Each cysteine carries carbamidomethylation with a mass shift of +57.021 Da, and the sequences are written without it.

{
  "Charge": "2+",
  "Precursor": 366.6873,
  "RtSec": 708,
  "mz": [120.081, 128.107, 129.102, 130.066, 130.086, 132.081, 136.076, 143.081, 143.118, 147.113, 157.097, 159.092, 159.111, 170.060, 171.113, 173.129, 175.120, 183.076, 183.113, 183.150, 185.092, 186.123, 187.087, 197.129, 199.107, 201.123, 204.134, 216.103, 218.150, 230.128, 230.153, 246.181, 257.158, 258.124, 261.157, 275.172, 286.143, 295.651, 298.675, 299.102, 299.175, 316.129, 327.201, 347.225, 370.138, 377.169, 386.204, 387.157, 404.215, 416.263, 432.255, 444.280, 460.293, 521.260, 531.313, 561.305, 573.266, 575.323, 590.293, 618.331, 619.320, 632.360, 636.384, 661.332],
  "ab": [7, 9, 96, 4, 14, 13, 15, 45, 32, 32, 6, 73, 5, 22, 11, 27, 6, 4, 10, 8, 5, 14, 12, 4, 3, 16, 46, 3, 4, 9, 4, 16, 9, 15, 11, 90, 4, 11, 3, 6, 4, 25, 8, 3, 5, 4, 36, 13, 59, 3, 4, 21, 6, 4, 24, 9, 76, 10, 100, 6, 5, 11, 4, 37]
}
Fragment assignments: 147.113 = y1+ +K, 204.134 = y2+ +G, 275.172 = y3+ +A, 404.215 = y4+ +E, 590.293 = y5+ +W, 295.651 = y5++, 661.332 = y6+ +A, 143.081 = b2+ +AA, 129.102 = y1-H2O+, 130.086 = y1-NH3+, 186.123 = y2-H2O+, 386.204 = y4-H2O+, 573.266 = y5-NH3+, 230.128 = AW-CO internal, 258.124 = AW internal, 316.129 = WE internal, 159.092 = immonium W
First choice: AAWEAGK - 0.99
Molecular formula: C33H49N9O10; Mass error: -0.3 ppm; Protein match: Acetyl-CoA acetyltransferase, mitochondrial (ACAT1, P24752); Position in protein: 224-230; Protein's organism: Homo sapiens; Order not fixed by the main ion series: none

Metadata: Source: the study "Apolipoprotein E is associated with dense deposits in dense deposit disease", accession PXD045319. The sample originates from Homo sapiens. Conditions of this sample: material: laser-microdissected glomeruli (FFPE kidney biopsy). Enzymatic digestion was performed using trypsin.